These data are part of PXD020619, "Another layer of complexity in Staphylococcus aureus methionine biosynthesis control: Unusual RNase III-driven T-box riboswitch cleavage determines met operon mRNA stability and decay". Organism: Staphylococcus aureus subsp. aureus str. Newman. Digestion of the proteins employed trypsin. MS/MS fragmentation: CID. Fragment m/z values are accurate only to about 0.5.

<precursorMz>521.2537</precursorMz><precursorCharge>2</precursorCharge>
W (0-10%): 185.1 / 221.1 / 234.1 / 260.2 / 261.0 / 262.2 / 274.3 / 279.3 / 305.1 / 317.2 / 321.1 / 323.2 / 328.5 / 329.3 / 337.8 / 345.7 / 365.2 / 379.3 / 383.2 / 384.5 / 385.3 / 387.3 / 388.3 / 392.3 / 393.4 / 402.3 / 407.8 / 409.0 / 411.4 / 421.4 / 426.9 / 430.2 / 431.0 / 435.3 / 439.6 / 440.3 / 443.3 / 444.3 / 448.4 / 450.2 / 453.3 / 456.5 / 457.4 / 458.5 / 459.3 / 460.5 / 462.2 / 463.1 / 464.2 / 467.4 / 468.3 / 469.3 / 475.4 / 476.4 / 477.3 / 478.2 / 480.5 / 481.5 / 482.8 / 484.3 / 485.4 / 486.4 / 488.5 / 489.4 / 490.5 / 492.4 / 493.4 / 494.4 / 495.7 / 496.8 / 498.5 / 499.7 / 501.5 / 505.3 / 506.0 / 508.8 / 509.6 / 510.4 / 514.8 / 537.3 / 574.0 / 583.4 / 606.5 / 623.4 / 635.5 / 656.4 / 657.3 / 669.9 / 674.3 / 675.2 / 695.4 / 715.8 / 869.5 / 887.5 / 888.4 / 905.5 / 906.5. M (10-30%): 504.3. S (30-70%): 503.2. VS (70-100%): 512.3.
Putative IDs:
  YGFHGTSHK(+8.01): almost certain
Molecular formula: C41[13C]6H64N12[15N]2O13 | Error: +0.9 ppm | Intensity explained: 31% | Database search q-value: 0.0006 | Source protein: Acetate kinase (ackA, A6QHP5) | Position in protein: 176-184 | Protein's organism: Staphylococcus aureus | Stretches of unproven order: Y1-F3, G5-H8
Fragment ions: 512.3: precursor-H2O^2 | 674.3: y6 | 887.5: b8 | 537.3: y5 | 869.5: b8-H2O | 656.4: y6-H2O | 888.4: b8 M+1 | 675.2: y6 M+1